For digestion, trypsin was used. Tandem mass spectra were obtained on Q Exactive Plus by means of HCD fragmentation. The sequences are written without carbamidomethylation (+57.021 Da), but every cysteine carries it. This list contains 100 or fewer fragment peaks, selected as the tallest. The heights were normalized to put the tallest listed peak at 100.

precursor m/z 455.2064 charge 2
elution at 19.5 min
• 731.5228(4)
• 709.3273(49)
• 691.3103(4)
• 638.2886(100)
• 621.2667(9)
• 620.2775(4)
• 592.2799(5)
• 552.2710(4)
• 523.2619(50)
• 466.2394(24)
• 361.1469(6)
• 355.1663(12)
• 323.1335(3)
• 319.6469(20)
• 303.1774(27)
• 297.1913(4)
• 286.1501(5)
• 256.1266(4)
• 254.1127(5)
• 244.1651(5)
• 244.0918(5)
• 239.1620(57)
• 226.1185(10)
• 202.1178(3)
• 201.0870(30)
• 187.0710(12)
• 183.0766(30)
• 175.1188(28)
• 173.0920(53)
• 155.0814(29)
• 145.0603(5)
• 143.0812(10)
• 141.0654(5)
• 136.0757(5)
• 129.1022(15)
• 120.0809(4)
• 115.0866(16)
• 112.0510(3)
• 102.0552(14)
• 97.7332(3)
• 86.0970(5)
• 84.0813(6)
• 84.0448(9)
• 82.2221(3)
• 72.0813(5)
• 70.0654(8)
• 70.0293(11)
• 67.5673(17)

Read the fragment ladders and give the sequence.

A neutral mass of 908.398 Da follows from the precursor at m/z 455.2064 with charge 2+.

The y ions, taken from the C-terminus, build up from water plus a proton (19.018):
y1 175.1188: +156.1010 = R
y2 303.1774: +128.0586 = Q
y3 466.2394: +163.0620 = Y
y4 523.2619: +57.0225 = G
y5 638.2886: +115.0267 = D
y6 709.3273: +71.0387 = A
What remains between the final y ion and the whole peptide (MH+)? 200.08 = a gap that may be A + E (this step gives no order)

Sequence with mass gaps: (200.08 Da)ADGYQR.

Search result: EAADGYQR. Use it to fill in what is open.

200.08 = EA (calculated 200.080)
Calculated mass 908.399 Da; observed 908.398 Da.

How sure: 99%
Identified fragments: 84.0448 -> E-H2O immonium, 102.0552 -> a1, 115.0866 -> internal AA-CO, 136.0757 -> Y immonium, 143.0812 -> internal AA, 173.0920 -> a2, 175.1188 -> y1, 183.0766 -> b2-H2O, 187.0710 -> internal AD, 201.0870 -> b2, 244.0918 -> internal ADG, 254.1127 -> b3-H2O, 286.1501 -> y2-NH3, 303.1774 -> y2, 319.6469 -> y5++, 355.1663 -> y6++, 466.2394 -> y3, 523.2619 -> y4, 620.2775 -> y5-H2O, 621.2667 -> y5-NH3, 638.2886 -> y5, 691.3103 -> y6-H2O, 709.3273 -> y6